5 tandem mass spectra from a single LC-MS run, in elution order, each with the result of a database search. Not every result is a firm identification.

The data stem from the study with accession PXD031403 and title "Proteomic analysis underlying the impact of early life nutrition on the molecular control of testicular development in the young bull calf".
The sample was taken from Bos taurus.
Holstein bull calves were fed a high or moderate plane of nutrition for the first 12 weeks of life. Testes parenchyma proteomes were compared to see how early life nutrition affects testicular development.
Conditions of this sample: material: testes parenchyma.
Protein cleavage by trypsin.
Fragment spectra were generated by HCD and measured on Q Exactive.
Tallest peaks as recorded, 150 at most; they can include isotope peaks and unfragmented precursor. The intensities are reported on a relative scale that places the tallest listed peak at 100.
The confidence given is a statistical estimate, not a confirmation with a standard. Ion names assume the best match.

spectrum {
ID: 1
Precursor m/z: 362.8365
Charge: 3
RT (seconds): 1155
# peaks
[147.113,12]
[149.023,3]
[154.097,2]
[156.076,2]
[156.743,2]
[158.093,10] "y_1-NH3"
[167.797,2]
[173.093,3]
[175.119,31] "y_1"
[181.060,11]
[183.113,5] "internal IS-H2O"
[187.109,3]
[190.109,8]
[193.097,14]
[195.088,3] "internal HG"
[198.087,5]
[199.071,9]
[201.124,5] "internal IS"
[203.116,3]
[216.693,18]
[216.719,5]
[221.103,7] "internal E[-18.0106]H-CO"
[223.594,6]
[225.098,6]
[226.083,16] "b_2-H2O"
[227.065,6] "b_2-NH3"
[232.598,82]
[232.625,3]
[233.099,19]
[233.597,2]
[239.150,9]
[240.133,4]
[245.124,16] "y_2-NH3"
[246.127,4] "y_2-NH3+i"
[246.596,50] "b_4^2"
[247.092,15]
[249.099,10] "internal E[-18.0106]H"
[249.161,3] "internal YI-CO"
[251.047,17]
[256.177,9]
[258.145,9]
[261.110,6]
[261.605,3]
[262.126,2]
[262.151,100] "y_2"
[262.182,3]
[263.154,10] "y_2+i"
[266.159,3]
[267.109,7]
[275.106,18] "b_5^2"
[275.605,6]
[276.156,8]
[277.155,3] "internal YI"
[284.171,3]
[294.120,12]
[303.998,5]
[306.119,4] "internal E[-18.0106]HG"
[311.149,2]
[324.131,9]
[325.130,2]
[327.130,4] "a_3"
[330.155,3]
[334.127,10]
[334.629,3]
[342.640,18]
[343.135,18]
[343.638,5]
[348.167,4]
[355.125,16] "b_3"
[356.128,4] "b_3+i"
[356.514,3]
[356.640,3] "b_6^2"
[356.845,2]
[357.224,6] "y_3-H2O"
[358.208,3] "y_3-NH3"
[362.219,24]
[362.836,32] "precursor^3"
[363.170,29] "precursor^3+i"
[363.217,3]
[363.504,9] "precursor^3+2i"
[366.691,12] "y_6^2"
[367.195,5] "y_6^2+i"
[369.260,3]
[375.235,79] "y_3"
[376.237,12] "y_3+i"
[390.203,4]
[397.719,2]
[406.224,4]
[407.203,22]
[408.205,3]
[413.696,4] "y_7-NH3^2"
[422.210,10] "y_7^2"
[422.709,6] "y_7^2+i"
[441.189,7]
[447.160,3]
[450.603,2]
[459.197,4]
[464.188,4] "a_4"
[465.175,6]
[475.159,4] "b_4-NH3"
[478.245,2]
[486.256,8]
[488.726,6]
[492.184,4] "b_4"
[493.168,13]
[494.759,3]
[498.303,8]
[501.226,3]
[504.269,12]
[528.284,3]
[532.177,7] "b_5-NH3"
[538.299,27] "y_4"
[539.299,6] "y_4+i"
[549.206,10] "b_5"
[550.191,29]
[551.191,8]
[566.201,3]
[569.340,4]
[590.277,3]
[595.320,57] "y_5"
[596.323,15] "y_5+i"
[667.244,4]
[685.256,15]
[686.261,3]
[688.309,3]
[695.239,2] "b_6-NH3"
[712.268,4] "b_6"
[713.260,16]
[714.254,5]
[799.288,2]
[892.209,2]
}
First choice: QDE[-18.0106]HGYISR
Assignment confidence: fairly high
Alternatives: none
Formula: C46H67N15O16 | Error: -1.2 ppm | Taxon: Bos taurus | Neutral mass: 1085.488 Da | Residues whose order the peaks leave open: Q1-D2

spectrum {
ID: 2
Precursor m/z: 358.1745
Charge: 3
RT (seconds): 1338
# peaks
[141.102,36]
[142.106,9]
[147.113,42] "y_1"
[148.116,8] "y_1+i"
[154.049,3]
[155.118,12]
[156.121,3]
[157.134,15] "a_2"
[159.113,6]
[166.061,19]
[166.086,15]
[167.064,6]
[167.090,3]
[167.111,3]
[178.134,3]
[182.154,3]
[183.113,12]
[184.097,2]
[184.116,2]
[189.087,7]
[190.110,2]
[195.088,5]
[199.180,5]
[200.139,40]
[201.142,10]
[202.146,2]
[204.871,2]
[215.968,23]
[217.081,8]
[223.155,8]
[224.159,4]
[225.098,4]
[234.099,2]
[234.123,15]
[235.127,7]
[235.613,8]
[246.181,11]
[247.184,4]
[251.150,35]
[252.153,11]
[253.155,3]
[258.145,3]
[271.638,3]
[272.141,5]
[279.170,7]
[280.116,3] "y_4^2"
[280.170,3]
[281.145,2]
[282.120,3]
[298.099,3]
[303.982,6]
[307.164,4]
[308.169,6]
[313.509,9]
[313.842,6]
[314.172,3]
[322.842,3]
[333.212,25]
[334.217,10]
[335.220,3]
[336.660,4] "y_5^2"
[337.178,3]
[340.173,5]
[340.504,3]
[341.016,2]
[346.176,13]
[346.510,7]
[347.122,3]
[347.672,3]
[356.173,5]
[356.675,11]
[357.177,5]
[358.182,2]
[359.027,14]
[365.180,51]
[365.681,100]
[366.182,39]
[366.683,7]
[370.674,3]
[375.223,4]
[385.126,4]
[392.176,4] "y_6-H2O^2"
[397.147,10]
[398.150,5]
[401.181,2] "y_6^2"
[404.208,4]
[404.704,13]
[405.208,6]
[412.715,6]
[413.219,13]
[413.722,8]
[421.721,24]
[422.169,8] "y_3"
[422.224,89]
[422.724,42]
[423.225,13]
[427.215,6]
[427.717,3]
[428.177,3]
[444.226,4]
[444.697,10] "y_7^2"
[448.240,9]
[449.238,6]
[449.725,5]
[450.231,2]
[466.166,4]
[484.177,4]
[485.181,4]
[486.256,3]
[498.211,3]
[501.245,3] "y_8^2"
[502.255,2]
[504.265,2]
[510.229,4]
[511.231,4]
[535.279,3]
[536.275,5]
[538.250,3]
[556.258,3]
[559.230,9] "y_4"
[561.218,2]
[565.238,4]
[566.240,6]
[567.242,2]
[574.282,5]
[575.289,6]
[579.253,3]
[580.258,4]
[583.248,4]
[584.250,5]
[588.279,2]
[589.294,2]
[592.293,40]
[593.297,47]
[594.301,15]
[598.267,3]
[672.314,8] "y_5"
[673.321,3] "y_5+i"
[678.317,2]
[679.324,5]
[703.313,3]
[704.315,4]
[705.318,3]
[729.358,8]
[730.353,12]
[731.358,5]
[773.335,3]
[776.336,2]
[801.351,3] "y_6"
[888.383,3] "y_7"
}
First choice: ALSELHC[+57.0215]DK
Assignment confidence: fairly high
Alternatives: none
Formula: C44H73N13O16S | Error: -0.2 ppm | Taxon: Bos taurus | Neutral mass: 1071.502 Da | Termini: one end was not made by the enzyme | Residues whose order the peaks leave open: C7-D8

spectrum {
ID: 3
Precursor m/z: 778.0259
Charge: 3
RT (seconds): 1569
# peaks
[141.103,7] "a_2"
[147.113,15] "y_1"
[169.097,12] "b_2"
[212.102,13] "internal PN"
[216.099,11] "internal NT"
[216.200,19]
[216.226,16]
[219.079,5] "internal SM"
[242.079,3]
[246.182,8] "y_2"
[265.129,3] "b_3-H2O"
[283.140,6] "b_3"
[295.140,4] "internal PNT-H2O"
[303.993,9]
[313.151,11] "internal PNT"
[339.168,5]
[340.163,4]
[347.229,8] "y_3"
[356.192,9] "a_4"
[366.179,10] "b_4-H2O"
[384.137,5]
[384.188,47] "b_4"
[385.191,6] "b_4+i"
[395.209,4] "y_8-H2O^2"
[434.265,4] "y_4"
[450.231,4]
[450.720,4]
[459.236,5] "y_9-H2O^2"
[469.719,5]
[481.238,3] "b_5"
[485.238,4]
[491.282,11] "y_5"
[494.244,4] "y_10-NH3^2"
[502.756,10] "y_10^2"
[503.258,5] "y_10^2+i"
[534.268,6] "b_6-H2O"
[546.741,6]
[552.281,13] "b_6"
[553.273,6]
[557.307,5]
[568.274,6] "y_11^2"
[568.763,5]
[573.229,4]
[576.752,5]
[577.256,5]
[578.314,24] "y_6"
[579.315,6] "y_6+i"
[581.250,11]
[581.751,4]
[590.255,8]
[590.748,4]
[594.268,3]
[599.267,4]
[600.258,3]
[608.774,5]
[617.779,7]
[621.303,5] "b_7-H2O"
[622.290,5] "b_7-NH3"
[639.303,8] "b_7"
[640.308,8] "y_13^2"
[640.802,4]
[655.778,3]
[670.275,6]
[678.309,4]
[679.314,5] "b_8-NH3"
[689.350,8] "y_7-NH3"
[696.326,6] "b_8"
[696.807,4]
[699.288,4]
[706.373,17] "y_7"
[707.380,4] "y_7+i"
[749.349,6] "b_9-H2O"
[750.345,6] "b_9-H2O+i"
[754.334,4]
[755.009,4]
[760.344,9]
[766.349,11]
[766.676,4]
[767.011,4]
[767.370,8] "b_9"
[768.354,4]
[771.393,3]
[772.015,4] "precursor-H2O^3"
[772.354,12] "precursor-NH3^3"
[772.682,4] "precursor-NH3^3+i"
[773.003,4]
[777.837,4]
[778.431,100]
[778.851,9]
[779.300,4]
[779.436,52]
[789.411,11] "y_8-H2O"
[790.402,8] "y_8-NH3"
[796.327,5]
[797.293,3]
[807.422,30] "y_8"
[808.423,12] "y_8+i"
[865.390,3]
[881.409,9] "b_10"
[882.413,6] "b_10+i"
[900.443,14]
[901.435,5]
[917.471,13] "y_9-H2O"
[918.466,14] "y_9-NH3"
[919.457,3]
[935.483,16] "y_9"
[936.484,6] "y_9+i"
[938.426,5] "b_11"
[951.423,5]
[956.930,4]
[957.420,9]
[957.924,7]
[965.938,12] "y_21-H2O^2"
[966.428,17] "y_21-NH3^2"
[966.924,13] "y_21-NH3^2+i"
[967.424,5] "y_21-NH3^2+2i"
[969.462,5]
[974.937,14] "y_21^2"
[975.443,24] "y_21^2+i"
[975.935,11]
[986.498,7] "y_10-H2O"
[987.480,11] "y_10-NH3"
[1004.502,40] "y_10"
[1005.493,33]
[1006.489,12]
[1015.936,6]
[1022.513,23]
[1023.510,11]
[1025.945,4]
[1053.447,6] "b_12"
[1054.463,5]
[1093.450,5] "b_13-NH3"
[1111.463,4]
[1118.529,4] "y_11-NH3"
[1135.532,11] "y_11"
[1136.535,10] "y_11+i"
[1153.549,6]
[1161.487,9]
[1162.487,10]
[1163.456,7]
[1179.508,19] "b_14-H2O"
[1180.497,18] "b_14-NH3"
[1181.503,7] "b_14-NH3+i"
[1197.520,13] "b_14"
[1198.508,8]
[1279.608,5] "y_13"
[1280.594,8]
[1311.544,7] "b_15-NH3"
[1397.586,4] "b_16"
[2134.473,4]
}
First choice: APNTPASGANGDGSMS[-18.0106]QTQSGSTVK
Assignment confidence: very low
Alternatives: APNTPASGANGDGS[-18.0106]MSQTQSGSTVK (very low); APNTPASGANGD[-18.0106]GSMSQTQSGSTVK (very low); APNTPASGANGDGSMSQT[-18.0106]QSGSTVK (very low)
Taxon: Achromobacter lyticus | Neutral mass: 2331.056 Da

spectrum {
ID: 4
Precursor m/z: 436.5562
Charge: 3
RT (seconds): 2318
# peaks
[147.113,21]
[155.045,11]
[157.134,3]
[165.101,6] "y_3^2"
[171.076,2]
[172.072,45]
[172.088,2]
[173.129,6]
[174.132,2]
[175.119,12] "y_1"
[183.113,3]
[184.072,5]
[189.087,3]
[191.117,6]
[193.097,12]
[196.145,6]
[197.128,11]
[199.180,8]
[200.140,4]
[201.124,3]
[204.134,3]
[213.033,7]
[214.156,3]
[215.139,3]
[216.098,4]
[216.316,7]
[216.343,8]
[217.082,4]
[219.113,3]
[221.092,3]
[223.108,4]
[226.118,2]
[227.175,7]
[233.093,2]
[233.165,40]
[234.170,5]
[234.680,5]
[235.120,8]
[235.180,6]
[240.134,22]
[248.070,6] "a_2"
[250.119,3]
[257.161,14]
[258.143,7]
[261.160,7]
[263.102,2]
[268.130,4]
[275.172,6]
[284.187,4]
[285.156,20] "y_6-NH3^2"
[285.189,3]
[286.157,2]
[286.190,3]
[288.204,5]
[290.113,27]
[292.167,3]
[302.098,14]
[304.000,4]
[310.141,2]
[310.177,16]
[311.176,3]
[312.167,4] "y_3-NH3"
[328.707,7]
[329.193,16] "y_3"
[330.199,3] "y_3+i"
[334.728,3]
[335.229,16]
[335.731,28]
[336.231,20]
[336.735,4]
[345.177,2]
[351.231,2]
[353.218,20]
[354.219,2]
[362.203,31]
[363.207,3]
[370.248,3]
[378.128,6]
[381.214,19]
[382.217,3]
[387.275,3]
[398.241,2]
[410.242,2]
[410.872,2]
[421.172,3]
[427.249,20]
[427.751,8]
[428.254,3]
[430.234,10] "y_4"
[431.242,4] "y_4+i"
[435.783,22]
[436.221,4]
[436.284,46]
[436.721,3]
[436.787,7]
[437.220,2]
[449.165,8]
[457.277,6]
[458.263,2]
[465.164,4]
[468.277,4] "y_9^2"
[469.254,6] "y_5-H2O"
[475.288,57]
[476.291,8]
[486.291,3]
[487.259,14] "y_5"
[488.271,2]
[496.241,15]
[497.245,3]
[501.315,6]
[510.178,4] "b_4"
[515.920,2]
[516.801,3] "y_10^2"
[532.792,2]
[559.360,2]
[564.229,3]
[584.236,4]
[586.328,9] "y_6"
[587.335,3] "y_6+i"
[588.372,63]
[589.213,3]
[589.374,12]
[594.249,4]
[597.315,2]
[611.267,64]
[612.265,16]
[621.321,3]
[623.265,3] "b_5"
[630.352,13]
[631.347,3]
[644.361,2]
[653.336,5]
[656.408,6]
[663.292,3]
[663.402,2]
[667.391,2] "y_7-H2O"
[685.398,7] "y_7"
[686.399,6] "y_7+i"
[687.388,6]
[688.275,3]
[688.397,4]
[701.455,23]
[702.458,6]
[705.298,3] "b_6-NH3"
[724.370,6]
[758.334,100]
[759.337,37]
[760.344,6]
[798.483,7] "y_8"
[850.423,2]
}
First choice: N[+0.9840]C[+57.0215]PHIVVGTPGR
Assignment confidence: fairly high
Alternatives: none
Formula: C55H90N18O17S | Error: +1.2 ppm | Taxon: Bos taurus | Neutral mass: 1306.647 Da | Residues whose order the peaks leave open: N1-C2, P10-G11

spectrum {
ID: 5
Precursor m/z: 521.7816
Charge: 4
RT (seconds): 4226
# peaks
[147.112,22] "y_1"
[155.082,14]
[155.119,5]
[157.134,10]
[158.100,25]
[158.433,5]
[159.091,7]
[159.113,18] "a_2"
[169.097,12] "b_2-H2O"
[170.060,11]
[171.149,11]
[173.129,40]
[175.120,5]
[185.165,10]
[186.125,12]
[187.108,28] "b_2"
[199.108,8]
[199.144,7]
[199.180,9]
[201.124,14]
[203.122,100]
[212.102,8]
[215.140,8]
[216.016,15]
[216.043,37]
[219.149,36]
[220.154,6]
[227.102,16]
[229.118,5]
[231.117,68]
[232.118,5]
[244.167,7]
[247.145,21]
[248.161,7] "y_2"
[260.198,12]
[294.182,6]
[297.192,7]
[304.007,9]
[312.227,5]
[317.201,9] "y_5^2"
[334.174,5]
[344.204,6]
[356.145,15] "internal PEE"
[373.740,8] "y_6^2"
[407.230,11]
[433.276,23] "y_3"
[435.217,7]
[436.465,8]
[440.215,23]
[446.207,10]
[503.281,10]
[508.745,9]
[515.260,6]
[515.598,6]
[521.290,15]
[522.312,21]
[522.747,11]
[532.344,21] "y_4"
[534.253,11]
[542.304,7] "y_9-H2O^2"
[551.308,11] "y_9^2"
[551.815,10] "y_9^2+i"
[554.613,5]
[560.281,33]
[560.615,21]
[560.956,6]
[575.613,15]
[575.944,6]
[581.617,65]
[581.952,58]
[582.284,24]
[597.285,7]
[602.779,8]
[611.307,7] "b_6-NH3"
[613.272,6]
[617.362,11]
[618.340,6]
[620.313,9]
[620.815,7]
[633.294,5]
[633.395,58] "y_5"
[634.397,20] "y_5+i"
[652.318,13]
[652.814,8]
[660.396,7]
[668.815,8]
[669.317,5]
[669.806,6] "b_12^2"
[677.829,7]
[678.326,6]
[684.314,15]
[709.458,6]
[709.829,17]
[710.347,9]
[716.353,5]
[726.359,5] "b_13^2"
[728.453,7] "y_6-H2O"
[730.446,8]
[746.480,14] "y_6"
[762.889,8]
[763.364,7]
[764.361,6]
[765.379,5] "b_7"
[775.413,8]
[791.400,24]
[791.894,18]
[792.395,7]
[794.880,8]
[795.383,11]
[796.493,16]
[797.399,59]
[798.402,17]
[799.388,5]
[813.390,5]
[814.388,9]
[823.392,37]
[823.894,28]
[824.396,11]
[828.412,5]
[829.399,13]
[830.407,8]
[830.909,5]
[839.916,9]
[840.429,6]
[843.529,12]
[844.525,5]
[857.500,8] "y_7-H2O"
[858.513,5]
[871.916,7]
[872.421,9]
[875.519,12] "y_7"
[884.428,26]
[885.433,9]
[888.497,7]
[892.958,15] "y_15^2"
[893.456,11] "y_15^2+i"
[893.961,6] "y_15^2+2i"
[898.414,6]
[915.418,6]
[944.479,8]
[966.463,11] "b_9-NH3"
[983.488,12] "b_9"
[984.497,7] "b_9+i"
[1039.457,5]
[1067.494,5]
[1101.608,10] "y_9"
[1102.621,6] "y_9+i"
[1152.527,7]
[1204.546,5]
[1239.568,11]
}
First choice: VSLDVNHFAPEELTVK[+57.0215]TK
Assignment confidence: fairly high
Alternatives: none
Formula: C93H150N24O30 | Error: +1.1 ppm | Taxon: Bos taurus | Neutral mass: 2083.097 Da | Residues whose order the peaks leave open: V1-S2, D4-H7, F8-A9, P10-E11